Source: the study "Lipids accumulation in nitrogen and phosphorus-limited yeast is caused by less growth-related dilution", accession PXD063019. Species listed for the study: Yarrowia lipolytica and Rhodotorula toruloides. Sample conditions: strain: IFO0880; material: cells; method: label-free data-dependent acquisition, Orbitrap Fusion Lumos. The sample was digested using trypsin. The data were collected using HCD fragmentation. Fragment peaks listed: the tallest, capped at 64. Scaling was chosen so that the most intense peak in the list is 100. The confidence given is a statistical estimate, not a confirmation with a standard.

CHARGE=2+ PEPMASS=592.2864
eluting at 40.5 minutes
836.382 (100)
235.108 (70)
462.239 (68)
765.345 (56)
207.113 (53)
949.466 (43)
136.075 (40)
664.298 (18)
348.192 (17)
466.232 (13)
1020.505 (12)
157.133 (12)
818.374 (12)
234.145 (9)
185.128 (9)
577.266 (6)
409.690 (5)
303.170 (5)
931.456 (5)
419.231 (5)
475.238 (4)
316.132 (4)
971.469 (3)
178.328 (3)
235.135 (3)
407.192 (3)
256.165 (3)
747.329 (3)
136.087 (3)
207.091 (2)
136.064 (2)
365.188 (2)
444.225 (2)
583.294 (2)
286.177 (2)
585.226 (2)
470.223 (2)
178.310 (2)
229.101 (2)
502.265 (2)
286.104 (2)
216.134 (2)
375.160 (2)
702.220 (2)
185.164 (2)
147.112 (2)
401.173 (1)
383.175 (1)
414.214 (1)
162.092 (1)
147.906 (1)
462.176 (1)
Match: YAIATSDPMSK
Estimated confidence: near certain, 99%
Elemental formula: C51H82N12O18S | Calculated monoisotopic mass: 1182.5591 Da | Precursor mass error: -0.7 ppm | Share of listed intensity explained: 93% | Bond coverage: 10 of 10
What each peak is: 136.075: imm Y, 147.112: y1, 157.133: internal AI-CO, 185.128: internal AI, 207.113: a2, 216.134: y2-H2O, 229.101: internal PM, 234.145: y2, 235.108: b2, 256.165: internal AIA, 286.177: internal IAT, 316.132: internal PMS, 348.192: b3, 365.188: y3, 383.175: y7 2+, 409.690: y8-H2O 2+, 419.231: b4, 444.225: y4-H2O, 462.239: y4, 466.232: y9-H2O 2+, 475.238: y9 2+, 502.265: b5-H2O, 577.266: y5, 664.298: y6, 747.329: y7-H2O, 765.345: y7, 818.374: y8-H2O, 836.382: y8, 931.456: y9-H2O, 949.466: y9, 1020.505: y10